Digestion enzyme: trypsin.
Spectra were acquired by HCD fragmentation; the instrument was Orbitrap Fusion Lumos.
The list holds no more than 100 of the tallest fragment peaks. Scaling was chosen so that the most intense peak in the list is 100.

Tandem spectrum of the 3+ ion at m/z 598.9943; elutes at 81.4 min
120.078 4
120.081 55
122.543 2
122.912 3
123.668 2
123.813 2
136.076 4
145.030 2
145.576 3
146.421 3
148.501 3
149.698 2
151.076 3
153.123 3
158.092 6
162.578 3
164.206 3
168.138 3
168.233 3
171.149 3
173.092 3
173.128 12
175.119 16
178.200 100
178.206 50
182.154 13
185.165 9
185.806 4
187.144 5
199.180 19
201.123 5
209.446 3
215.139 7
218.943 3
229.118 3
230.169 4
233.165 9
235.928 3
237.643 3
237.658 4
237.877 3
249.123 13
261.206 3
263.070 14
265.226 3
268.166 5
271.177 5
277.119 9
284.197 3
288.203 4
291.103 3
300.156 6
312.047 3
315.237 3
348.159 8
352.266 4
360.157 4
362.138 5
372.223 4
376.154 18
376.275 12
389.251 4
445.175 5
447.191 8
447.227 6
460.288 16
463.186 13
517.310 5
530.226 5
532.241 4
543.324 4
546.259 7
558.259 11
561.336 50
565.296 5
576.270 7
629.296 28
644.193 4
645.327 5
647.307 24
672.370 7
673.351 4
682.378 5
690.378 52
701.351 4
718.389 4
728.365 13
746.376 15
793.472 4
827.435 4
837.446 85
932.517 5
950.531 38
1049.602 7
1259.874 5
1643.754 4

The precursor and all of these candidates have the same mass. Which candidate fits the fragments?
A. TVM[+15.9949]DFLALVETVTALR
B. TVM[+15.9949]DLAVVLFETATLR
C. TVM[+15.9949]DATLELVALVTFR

Answer: B

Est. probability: 99%
Peak labels:
120.081 → immonium F
158.092 → y1-NH3+
173.092 → int(TA)
173.128 → a2+
175.119 → y1+
187.144 → int(TL-CO)
201.123 → b2+
215.139 → int(TL)
229.118 → int(DL)
249.123 → int(FE-CO)
263.070 → int(M[+15.9949]D)
271.177 → y2-NH3+
277.119 → int(FE)
284.197 → int(LAV)
288.203 → y2+
300.156 → int(DLA)
348.159 → b3+
362.138 → int(VM[+15.9949]D)
372.223 → y3-NH3+
376.154 → int(M[+15.9949]DL)
389.251 → y3+
445.175 → b4-H2O+
447.191 → int(M[+15.9949]DLA)
460.288 → y4+
463.186 → b4+
543.324 → y5-H2O+
558.259 → b5-H2O+
561.336 → y5+
576.270 → b5+
629.296 → b6-H2O+
647.307 → b6+
672.370 → y6-H2O+
673.351 → y6-NH3+
682.378 → b7-CH4SO+
690.378 → y6+
728.365 → b7-H2O+
746.376 → b7+
827.435 → b8-H2O+
837.446 → y7+
932.517 → y8-H2O+
950.531 → y8+
1049.602 → y9+